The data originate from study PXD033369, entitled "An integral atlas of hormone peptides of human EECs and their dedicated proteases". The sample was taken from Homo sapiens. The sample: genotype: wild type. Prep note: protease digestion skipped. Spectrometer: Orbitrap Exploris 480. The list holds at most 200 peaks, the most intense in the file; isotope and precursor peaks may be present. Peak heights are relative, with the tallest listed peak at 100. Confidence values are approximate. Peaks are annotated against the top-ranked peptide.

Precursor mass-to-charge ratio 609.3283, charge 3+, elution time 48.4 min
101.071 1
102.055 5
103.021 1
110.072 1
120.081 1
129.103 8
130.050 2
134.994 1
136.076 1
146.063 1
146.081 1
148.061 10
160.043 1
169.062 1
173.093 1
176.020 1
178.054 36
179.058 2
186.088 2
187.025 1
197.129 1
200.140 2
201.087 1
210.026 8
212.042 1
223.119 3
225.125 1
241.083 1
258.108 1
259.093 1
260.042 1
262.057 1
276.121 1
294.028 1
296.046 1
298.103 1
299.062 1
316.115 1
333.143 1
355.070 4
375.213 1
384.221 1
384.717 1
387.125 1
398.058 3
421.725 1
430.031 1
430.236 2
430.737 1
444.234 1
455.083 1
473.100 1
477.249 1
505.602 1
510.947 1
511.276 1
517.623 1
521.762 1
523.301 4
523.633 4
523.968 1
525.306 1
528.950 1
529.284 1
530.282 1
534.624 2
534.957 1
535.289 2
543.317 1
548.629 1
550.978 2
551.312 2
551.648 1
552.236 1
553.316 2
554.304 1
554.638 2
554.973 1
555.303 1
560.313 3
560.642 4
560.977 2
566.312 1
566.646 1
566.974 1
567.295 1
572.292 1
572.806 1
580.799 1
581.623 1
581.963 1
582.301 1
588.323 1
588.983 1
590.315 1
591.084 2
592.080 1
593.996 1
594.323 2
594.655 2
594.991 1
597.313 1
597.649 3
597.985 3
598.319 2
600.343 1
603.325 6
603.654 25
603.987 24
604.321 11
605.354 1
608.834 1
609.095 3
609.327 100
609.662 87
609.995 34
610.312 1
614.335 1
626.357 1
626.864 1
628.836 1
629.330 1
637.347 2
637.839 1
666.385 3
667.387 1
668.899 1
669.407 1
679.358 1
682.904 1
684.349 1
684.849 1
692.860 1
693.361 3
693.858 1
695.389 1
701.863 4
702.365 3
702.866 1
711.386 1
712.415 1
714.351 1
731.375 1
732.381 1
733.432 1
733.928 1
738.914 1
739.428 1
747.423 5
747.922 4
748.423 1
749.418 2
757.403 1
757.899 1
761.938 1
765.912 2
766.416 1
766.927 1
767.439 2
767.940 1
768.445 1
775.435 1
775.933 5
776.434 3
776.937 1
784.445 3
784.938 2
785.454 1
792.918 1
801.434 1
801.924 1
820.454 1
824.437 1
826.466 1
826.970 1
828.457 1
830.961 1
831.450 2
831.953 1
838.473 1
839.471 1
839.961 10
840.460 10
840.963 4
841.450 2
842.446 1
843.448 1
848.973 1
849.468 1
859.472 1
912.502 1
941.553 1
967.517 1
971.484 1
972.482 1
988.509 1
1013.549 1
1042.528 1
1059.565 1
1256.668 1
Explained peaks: y1 +E (148.061), y2 +Q (276.121), y3 +G (333.143), y6 +RLE (731.375), y7 +K (859.472), y7(2+) (430.236), y8 +E (988.509), y9 +A (1059.565), y10(2+) +T (580.799), y11(2+) +L (637.347), y12(2+) +E (701.863), y13(2+) +K (765.912), y13(3+) (510.947), y14(2+) +A (801.434), y14(3+) (534.624), b2 +[-17.0265]-QL (225.125), b6 (666.385), b7 +T (767.439), b7(2+) (384.221), b8 +A (838.473), b9 +E (967.517), b11(2+) +KR (626.357), b12(2+) +L (682.904), b13(2+) +E (747.423), b14(2+) +G (775.933), b15(2+) +Q (839.961), y1-H2O (130.050), y2-H2O (258.108), y2-NH3 (259.093), y3-NH3 (316.115), y6-NH3 (714.351), y7-H2O (841.450), y7-NH3(2+) (421.725), y8-NH3 (971.484), y9-NH3 (1042.528), y9-NH3(2+) (521.762), y10-NH3(2+) (572.292), y11-NH3 (1256.668), y11-NH3(2+) (628.836), y12-H2O(2+) (692.860), y12-NH3(2+) (693.361), y13-NH3(2+) (757.403), y14-NH3(2+) (792.918), y15-H2O(2+) (848.973), y15-NH3(2+) (849.468), b5-H2O (535.289), b7-H2O (749.418), b7-H2O(2+) (375.213), b8-H2O (820.454), b13-NH3(2+) (738.914), b14-H2O(2+) (766.927), b15-H2O(2+) (830.961), b15-NH3(2+) (831.450), a2 (197.129), p-H2O(3+) (603.325), p-NH3(3+) (603.654), p(3+) (609.327), internal TA (173.093), internal GQ (186.088), internal AK (200.140), internal AE (201.087), Imm-Q (101.071), Imm-E (102.055), y7(2+) iso1 (430.737), y14(3+) iso1 (534.957), p-NH3(3+) iso1 (603.987), p-NH3(3+) iso2 (604.321), p(3+) iso1 (609.662), p(3+) iso2 (609.995), b11(2+) iso1 (626.864), b6 iso1 (667.387), y12-NH3(2+) iso1 (693.858), y12(2+) iso1 (702.365), y12(2+) iso2 (702.866), y6 iso1 (732.381), b13(2+) iso1 (747.922), b13(2+) iso2 (748.423), y13-NH3(2+) iso1 (757.899), y13(2+) iso1 (766.416), b7 iso1 (768.445), b14(2+) iso1 (776.434), b14(2+) iso2 (776.937), b15-NH3(2+) iso1 (831.953), b8 iso1 (839.471), b15(2+) iso1 (840.460), b15(2+) iso2 (840.963), y7-H2O iso1 (842.446), y7-H2O iso2 (843.448), y8-NH3 iso1 (972.482)
Proposed peptide: [-17.0265]-QLAKELTAEKRLEGQE
Match confidence: confident
PTMs: cyclisation to pyroglutamate on the N-terminus
Calculated mass: 1824.9581 Da
Cleavages seen: 14 of 15
Protein's organism: Homo sapiens
Precursor neutral mass: 1824.963 Da